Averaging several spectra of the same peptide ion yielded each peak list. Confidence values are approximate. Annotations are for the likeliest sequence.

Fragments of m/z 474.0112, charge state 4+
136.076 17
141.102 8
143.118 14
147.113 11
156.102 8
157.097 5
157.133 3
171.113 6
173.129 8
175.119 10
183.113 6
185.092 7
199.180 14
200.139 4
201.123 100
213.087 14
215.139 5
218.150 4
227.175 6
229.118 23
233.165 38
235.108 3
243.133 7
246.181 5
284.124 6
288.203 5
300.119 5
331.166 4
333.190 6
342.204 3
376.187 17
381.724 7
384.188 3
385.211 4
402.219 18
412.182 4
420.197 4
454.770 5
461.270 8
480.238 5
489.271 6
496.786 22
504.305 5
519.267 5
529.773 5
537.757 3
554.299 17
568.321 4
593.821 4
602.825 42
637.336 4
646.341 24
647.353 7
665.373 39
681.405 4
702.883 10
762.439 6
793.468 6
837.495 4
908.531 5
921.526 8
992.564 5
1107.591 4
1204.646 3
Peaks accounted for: 147.113 -> y1 | 246.181 -> y2 | 568.321 -> y5 | 665.373 -> y6 | 333.190 -> y6++ | 793.468 -> y7 | 921.526 -> y9 | 461.270 -> y9++ | 992.564 -> y10 | 496.786 -> y10++ | 1107.591 -> y11 | 554.299 -> y11++ | 1204.646 -> y12 | 602.825 -> y12++ | 402.219 -> y12+++ | 646.341 -> y13++ | 702.883 -> y14++ | 229.118 -> b2 | 376.187 -> b3 | 489.271 -> b4 | 593.821 -> y12-H2O++ | 637.336 -> y13-H2O++ | 201.123 -> a2 | 157.097 -> int SP-CO | 185.092 -> int SP | 199.180 -> int LL-CO | 200.139 -> int AK | 213.087 -> int PD | 227.175 -> int LL | 284.124 -> int PDA | 300.119 -> int SPD | 412.182 -> int PDAGA | 420.197 -> int PGHQ | 519.267 -> int PGHQV
ID: DIFLLSPDAGAKPGHQVK
Confidence: 99%
Mods: none; Intensity explained: 68%; Protein match: Methionine--tRNA ligase (metG, P00959); Protein's organism: Escherichia coli; Residues whose order the peaks leave open: D1-I2, G10-A11, G14-Q16

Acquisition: The sample is from Escherichia coli. The spectra were recorded with HCD fragmentation.